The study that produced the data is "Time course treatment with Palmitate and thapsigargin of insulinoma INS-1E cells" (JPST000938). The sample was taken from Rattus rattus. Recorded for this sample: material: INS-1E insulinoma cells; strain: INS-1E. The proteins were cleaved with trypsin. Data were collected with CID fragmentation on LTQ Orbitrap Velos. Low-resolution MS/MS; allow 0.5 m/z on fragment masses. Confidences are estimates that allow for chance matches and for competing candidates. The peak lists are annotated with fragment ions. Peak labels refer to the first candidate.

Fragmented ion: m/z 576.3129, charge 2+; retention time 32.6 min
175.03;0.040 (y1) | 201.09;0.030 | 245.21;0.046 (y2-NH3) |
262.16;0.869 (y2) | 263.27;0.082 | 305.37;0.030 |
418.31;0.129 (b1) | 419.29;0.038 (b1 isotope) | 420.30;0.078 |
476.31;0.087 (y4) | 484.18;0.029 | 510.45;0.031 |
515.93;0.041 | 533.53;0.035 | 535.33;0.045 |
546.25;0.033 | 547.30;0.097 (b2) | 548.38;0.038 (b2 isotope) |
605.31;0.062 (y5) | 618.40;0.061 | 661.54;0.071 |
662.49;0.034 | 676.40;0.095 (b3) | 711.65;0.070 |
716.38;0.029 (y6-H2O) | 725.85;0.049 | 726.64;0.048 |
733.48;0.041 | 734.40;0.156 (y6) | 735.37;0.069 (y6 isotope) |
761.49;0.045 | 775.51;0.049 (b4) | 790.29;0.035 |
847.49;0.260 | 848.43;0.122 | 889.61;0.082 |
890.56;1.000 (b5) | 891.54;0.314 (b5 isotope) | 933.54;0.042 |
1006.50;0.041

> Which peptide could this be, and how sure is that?
#1 [iTRAQ8plex]-IEEVDSR - 98%

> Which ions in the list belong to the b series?
b1, b2, b3, b4 and b5.

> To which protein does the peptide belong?
SH3 and multiple ankyrin repeat domains protein 1 (Shank1, Q9WV48, Rattus norvegicus), residues 1681 to 1687 (other genes whose proteins hold it: 3).